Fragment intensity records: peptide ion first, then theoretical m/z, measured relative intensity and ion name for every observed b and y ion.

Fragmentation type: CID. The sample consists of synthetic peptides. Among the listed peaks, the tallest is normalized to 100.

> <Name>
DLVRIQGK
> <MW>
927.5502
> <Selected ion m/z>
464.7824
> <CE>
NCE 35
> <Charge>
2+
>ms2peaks
m/z 147.113 (3) = y1
m/z 204.134 (13) = y2
m/z 223.142 (1) = y4^2+
m/z 229.118 (12) = b2
m/z 299.190 (1) = b5^2+
m/z 301.193 (1) = y5^2+
m/z 328.187 (1) = b3
m/z 332.193 (5) = y3
m/z 350.727 (15) = y6^2+
m/z 363.219 (1) = b6^2+
m/z 391.730 (1) = b7^2+
m/z 407.269 (100) = y7^2+
m/z 445.277 (6) = y4
m/z 484.288 (10) = b4
m/z 597.372 (11) = b5
m/z 601.378 (20) = y5
m/z 700.446 (25) = y6
m/z 725.430 (37) = b6
m/z 782.452 (16) = b7
m/z 813.531 (1) = y7

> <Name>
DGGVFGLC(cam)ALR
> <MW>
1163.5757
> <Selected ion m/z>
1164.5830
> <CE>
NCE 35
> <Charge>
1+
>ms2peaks
m/z 359.240 (1) = y3
m/z 476.214 (1) = b5
m/z 519.271 (1) = y4
m/z 533.235 (1) = b6
m/z 632.355 (1) = y5
m/z 646.320 (1) = b7
m/z 689.376 (1) = y6
m/z 806.350 (1) = b8
m/z 836.445 (1) = y7
m/z 877.387 (1) = b9
m/z 935.513 (1) = y8
m/z 990.471 (1) = b10
m/z 992.535 (2) = y9
m/z 1049.556 (100) = y10

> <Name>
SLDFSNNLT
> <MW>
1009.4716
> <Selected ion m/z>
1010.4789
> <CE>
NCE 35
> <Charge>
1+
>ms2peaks
m/z 316.150 (1) = b3
m/z 347.193 (1) = y3
m/z 461.235 (2) = y4
m/z 463.219 (1) = b4
m/z 548.267 (4) = y5
m/z 550.251 (2) = b5
m/z 664.294 (3) = b6
m/z 695.336 (8) = y6
m/z 778.337 (17) = b7
m/z 810.363 (5) = y7
m/z 891.421 (100) = b8
m/z 923.447 (1) = y8

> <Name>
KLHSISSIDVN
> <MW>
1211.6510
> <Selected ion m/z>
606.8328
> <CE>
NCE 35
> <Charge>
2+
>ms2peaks
m/z 232.129 (3) = y2
m/z 242.186 (2) = b2
m/z 290.184 (1) = b5^2+
m/z 347.156 (1) = y3
m/z 377.216 (1) = b7^2+
m/z 379.245 (5) = b3
m/z 433.758 (2) = b8^2+
m/z 460.240 (1) = y4
m/z 466.277 (2) = b4
m/z 491.272 (28) = b9^2+
m/z 540.806 (100) = b10^2+
m/z 542.785 (1) = y10^2+
m/z 547.272 (2) = y5
m/z 579.361 (12) = b5
m/z 634.304 (2) = y6
m/z 666.393 (3) = b6
m/z 747.388 (1) = y7
m/z 753.425 (2) = b7
m/z 834.420 (2) = y8
m/z 866.509 (9) = b8
m/z 971.479 (2) = y9
m/z 981.536 (9) = b9
m/z 1080.605 (3) = b10
m/z 1084.563 (1) = y10